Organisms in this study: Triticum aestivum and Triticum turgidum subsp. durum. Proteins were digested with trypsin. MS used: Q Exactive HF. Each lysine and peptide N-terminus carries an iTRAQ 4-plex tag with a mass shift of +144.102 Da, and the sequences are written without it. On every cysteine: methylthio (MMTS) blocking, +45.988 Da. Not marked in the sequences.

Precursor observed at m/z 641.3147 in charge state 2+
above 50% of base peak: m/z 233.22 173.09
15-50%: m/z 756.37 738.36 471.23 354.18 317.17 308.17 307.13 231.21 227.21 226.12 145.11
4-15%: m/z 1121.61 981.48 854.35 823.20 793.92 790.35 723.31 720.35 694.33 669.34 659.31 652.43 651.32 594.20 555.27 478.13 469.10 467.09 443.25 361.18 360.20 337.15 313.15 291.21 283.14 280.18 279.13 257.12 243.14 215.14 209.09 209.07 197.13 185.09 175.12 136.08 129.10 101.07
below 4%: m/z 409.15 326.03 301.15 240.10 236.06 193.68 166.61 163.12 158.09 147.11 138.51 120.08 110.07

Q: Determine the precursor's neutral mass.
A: In daltons, 1280.615, from (m/z − 1.00728) × 2.

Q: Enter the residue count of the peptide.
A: Residues: 10.

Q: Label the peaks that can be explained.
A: 173.09 -> y2, 301.15 -> y3, 308.17 -> b1, 471.23 -> b2, 669.34 -> b4, 756.37 -> b5, 981.48 -> b7, 283.14 -> y3-H2O, 651.32 -> b4-H2O, 738.36 -> b5-H2O, 280.18 -> a1, 354.18 -> internal PQQ, 101.07 -> Q immonium, 136.08 -> Y immonium, 145.11 -> whole tag

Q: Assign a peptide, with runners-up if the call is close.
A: {"YYPTSPQQPG": "very high"}

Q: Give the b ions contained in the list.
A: b1, b2, b4, b5 and b7.

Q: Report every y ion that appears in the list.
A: y2 and y3.

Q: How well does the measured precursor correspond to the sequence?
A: -0.8 ppm, based on a calculated m/z of 641.3152.

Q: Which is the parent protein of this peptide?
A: Glutenin, high molecular weight subunit DY10 (GLU-D1-2B, P10387, Triticum aestivum), residues 491 to 500; number of other genes with the same peptide: 92.